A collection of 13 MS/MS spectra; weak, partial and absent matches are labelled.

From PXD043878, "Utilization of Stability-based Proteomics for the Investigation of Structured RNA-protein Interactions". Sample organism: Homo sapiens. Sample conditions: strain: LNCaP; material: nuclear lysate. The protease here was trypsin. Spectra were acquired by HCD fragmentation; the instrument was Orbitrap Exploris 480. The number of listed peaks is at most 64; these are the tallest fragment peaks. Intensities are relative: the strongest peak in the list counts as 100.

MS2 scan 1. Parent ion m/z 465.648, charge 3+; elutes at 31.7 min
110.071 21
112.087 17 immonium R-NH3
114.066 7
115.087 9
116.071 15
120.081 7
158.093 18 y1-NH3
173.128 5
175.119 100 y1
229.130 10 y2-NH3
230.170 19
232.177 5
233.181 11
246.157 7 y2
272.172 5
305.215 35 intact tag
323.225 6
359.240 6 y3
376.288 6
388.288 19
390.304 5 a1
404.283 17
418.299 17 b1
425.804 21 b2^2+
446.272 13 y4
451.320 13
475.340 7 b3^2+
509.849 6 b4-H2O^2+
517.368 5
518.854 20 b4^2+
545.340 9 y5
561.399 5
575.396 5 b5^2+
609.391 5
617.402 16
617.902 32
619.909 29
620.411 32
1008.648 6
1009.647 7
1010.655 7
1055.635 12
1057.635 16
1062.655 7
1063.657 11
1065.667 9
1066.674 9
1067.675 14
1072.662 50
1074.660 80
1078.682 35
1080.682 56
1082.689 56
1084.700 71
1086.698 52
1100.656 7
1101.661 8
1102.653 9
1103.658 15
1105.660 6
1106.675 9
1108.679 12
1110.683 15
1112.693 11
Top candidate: [TMTpro]-LK[TMTpro]VSLAR
Conf.: confident, 99%
Bonds covered: 6 of 6
Order taken from the database: none

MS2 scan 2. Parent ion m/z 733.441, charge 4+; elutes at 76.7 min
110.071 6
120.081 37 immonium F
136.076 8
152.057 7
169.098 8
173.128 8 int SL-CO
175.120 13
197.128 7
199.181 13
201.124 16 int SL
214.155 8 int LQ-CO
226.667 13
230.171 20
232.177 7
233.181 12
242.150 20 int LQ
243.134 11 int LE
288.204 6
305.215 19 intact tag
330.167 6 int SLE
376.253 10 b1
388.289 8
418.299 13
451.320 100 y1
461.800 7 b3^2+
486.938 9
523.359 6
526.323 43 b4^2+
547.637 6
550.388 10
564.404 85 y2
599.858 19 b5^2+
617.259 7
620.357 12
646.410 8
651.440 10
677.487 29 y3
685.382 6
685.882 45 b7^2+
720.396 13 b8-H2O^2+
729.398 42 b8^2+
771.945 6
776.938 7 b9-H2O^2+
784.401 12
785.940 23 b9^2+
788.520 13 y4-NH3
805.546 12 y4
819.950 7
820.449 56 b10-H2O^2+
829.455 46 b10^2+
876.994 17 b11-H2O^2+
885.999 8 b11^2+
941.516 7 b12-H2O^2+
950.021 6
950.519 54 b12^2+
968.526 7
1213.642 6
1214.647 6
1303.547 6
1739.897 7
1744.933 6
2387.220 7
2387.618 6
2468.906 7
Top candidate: [TMTpro]-ANK[TMTpro]EFGDSLSLEILQIIK[TMTpro]
Conf.: confident, 99%
Bonds covered: 14 of 17
Order taken from the database: N2-K3, G6-D7

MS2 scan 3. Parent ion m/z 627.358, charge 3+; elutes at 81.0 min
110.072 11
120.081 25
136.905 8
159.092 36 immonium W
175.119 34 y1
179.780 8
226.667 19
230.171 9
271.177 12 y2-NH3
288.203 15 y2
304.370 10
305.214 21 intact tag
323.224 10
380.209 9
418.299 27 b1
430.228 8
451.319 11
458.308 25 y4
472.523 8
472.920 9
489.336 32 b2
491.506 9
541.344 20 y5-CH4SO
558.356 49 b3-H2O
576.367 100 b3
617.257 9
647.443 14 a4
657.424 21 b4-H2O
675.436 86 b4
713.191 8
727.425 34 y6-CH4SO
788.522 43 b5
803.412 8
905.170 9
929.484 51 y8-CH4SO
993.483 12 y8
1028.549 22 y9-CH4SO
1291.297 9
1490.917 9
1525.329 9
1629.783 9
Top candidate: [TMTpro]-LASVLVSDWM[Oxidation]AVIR
Conf.: confident, 99%
Bonds covered: 9 of 13
Order taken from the database: S7-M10, A11-V12

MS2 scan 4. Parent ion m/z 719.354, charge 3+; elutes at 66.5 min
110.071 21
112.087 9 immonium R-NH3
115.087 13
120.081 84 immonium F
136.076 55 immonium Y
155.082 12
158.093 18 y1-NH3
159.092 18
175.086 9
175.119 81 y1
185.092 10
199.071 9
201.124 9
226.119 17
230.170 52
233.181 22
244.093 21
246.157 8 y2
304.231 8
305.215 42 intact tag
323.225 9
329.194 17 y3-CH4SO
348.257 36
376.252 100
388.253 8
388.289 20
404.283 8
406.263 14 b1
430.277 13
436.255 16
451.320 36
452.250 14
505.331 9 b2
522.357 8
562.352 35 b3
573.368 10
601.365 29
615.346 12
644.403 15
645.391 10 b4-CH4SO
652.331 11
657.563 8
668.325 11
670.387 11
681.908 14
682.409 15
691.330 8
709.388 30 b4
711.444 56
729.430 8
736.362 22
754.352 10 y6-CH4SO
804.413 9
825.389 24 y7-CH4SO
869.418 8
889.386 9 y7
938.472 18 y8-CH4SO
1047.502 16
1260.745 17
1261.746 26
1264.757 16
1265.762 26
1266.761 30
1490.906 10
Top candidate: [TMTpro]-TVGM[Oxidation]LSNMIAFYDM[Oxidation]AR
Conf.: leaning, 75%
Runners-up: [TMTpro]-TVGM[Oxidation]LSNM[Oxidation]IAFYDMAR [doubtful, 10%]; something unlisted [doubtful, 15%]
Same sequence; the site is what is uncertain.

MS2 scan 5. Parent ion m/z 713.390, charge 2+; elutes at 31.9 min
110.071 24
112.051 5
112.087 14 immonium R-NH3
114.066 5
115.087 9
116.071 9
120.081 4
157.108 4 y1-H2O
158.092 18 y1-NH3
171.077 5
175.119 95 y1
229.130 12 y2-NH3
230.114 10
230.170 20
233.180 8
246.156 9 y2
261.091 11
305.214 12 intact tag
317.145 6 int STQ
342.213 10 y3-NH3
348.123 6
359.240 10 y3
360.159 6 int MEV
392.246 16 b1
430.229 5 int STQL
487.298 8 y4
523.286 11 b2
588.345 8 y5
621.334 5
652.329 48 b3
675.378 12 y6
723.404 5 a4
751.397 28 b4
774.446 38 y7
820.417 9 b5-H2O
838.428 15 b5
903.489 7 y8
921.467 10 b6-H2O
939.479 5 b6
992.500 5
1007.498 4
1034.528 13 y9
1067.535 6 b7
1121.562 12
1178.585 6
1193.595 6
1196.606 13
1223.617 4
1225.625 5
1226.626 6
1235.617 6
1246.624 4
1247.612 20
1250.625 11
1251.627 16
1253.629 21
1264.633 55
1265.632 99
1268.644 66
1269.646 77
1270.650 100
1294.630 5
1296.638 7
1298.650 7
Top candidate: [TMTpro]-SMEVSTQLAR
Conf.: confident, 99%
Bonds covered: 9 of 9
Order taken from the database: none

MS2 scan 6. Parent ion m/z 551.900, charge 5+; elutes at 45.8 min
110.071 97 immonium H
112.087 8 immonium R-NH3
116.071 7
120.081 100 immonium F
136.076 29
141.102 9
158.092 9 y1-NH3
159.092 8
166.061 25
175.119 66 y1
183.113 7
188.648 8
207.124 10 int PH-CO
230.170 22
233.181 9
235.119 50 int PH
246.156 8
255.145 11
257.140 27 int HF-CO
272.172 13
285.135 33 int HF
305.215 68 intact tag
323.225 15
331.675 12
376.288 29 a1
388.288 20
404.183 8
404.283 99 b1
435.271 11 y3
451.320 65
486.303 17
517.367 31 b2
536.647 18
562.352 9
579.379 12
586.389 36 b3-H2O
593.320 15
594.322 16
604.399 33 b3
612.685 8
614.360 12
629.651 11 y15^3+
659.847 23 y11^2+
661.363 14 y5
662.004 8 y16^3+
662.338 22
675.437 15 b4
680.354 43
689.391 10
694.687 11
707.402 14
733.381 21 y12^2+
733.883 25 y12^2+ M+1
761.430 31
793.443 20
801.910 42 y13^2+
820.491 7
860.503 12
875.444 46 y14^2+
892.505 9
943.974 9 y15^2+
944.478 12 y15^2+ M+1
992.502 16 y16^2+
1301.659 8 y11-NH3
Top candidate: [TMTpro]-VLSAPPHFHFGQTNRTPEFLR
Conf.: confident, 99%
Bonds covered: 13 of 20
Order taken from the database: G11-T16, P17-E18, F19-L20

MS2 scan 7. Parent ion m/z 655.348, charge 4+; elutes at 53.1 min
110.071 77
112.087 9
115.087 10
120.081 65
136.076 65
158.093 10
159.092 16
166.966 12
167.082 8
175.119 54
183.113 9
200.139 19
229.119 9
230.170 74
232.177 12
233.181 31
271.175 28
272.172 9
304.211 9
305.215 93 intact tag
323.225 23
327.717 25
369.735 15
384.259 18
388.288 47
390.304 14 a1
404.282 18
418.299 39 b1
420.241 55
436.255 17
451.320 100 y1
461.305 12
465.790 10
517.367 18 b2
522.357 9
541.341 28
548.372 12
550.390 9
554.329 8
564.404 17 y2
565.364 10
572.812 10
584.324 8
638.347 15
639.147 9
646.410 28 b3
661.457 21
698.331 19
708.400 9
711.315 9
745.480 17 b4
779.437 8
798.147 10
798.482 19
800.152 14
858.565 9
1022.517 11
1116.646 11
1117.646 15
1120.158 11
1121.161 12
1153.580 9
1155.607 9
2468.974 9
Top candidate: [TMTpro]-LVEVANLACSM[Oxidation]STNEDGIK[TMTpro]
Conf.: fairly confident, 90%
Bonds covered: 6 of 18
Order taken from the database: A5-G17

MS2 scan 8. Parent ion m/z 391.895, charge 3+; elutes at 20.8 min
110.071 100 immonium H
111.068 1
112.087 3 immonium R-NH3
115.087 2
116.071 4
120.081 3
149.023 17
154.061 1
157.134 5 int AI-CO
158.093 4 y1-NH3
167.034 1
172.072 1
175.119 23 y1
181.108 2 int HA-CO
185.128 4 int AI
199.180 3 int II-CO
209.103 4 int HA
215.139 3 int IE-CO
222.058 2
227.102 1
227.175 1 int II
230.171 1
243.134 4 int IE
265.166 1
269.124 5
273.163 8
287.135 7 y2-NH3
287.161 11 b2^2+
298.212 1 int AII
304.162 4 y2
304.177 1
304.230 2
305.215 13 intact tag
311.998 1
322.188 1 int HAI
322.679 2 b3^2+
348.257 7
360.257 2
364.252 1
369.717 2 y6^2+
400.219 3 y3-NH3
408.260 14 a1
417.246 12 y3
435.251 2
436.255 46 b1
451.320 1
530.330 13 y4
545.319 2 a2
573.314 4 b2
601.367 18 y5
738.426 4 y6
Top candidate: [TMTpro]-MHAIIER
Conf.: confident, 99%
Bonds covered: 6 of 6
Order taken from the database: none

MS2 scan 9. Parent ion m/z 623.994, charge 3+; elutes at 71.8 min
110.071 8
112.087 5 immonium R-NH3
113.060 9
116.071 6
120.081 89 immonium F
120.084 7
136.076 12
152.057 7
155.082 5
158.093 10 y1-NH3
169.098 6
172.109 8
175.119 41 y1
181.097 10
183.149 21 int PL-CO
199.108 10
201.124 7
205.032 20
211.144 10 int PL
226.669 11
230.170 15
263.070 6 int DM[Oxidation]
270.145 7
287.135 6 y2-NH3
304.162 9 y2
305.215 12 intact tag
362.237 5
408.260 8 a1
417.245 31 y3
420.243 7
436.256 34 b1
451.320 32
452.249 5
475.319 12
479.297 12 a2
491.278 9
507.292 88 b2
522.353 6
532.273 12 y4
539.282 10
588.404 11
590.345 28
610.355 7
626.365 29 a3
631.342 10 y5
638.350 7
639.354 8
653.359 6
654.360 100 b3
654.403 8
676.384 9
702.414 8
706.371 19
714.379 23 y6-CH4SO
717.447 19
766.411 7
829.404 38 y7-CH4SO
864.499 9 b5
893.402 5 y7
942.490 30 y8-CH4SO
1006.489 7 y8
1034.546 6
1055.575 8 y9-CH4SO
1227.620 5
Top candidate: [TMTpro]-MAFPLLDM[Oxidation]VDLER
Conf.: confident, 99%
Bonds covered: 10 of 12
Order taken from the database: P4-L5, D7-M8

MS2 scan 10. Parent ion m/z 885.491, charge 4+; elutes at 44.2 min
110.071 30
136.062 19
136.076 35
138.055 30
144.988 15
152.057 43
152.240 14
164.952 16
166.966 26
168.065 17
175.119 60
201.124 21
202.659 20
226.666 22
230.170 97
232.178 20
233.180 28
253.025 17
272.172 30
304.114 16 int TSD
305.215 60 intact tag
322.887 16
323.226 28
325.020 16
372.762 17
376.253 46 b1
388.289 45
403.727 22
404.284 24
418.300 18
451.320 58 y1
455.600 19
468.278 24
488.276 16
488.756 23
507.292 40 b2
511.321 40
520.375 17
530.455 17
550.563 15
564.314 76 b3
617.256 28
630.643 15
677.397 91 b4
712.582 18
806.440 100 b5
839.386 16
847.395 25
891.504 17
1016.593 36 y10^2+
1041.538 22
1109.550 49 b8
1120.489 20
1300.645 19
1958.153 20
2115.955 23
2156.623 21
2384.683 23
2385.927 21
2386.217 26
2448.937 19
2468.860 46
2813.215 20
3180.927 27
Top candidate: [TMTpro]-AMGIETSDIADVPSDTSK[TMTpro]NDK[TMTpro]K[TMTpro]
Conf.: fairly confident, 90%
Bonds covered: 8 of 21
Order taken from the database: T6-D8, I9-V12, P13-K21

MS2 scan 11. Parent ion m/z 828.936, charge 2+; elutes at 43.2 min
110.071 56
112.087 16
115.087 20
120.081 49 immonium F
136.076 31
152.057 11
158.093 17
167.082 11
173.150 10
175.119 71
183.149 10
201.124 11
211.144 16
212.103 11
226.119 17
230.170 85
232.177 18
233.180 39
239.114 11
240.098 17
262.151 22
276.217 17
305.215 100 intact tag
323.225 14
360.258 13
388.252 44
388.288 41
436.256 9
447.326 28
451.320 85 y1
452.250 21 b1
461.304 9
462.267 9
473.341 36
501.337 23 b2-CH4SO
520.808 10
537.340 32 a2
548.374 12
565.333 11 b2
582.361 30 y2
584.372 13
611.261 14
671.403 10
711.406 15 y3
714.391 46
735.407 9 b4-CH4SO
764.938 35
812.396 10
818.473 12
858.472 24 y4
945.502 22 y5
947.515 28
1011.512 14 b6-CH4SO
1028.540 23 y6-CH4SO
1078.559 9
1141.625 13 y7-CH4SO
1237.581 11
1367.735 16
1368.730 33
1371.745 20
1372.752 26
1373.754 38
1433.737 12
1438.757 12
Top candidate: [TMTpro]-M[Oxidation]IM[Oxidation]SFEMK[TMTpro]
Conf.: confident, 99%
Bonds covered: 7 of 7
Order taken from the database: none

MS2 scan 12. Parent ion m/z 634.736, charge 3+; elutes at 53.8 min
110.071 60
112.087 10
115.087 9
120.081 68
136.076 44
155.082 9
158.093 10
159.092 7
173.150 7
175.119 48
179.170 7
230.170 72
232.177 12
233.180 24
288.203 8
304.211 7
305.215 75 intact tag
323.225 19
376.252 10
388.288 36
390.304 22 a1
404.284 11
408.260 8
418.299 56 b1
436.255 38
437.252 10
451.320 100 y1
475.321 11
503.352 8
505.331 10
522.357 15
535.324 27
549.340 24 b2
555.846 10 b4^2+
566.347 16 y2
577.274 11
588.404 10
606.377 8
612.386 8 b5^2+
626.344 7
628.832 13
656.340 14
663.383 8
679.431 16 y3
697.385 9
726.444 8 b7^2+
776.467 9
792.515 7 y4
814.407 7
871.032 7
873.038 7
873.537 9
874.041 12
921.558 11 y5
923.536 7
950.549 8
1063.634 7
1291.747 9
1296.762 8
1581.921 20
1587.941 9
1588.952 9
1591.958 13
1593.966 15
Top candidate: [TMTpro]-LMK[TMTpro]EILDK[TMTpro]
Conf.: confident, 99%
Bonds covered: 7 of 7
Order taken from the database: none

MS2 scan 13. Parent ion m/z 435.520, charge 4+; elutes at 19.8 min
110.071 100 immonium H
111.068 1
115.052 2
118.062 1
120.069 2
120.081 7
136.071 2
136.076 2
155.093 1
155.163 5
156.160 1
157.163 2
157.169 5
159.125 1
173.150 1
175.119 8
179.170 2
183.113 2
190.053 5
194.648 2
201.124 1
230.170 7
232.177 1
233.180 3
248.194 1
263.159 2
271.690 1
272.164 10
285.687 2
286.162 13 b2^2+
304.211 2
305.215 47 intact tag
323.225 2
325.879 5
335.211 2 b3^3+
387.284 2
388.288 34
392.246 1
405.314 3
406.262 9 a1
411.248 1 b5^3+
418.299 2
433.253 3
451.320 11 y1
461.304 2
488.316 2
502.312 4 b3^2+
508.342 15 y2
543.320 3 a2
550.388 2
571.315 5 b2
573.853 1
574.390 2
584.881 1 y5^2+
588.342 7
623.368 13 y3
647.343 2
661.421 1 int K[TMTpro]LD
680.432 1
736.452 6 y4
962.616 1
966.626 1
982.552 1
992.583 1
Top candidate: [TMTpro]-EHK[TMTpro]LDGK[TMTpro]
Conf.: confident, 98%
Bonds covered: 5 of 6
Order taken from the database: E1-H2